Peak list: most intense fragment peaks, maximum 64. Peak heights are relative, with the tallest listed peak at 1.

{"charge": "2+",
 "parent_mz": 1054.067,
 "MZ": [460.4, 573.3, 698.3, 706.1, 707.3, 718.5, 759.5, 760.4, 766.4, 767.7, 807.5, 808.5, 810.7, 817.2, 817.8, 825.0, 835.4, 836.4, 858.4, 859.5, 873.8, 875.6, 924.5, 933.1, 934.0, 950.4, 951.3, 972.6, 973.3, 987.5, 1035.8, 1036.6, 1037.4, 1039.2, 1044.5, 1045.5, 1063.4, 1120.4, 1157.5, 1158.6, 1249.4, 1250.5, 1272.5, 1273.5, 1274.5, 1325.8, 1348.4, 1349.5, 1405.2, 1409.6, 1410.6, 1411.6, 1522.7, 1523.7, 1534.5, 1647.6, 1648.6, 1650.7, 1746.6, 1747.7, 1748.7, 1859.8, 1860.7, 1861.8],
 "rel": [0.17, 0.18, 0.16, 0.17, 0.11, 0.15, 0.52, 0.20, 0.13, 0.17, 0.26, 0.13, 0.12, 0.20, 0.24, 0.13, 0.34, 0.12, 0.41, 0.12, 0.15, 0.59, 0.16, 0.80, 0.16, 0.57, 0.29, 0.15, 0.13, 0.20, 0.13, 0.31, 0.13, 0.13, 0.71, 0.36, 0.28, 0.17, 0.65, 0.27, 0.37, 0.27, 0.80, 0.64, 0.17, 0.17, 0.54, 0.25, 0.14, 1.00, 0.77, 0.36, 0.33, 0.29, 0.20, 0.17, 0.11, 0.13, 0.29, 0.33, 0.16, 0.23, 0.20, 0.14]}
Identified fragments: y5 at 573.3, y7 at 759.5, y8 at 858.4, y9 at 987.5, y10 at 1044.5, y11 at 1157.5, y12 at 1272.5, y13 at 1409.6, y14 at 1522.7, y15 at 1650.7, y16^2+ at 875.6, y17^2+ at 933.1, b6 at 698.3, b7 at 835.4, b8 at 950.4, b9 at 1063.4, b10 at 1120.4, b11 at 1249.4, b12 at 1348.4, b14 at 1534.5, b14^2+ at 767.7, b15 at 1647.6, b16 at 1746.6, b16^2+ at 873.8, b17 at 1859.8, y7 isotope at 760.4, b7 isotope at 836.4, y8 isotope at 859.5, b8 isotope at 951.3, y11 isotope at 1158.6, b11 isotope at 1250.5, y12 isotope at 1273.5, b12 isotope at 1349.5, y13 isotope at 1410.6, y14 isotope at 1523.7, b15 isotope at 1648.6, b16 isotope at 1747.7, b17 isotope at 1860.7
Putative IDs:
* LEDVQLHDLGEVGEIVITK (0.99)
Mods: none | Formula: C93H155N23O32 | Calculated monoisotopic mass: 2106.1208 Da | Share of listed intensity explained: 75% | Bonds covered: 15 of 18 | Observed mass: 2106.119 Da | Residues whose order the peaks leave open: L1-E2, G13-E14, T18-K19

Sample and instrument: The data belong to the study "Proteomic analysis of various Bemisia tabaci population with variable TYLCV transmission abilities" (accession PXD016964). The origin of the sample is Bemisia tabaci. Recorded for this sample: material: whole adult insects; medium: cotton seedlings. Proteins were cut into peptides with trypsin. The data come from LTQ Orbitrap Velos. Fragments were measured at unit resolution, so match them within 0.5 m/z.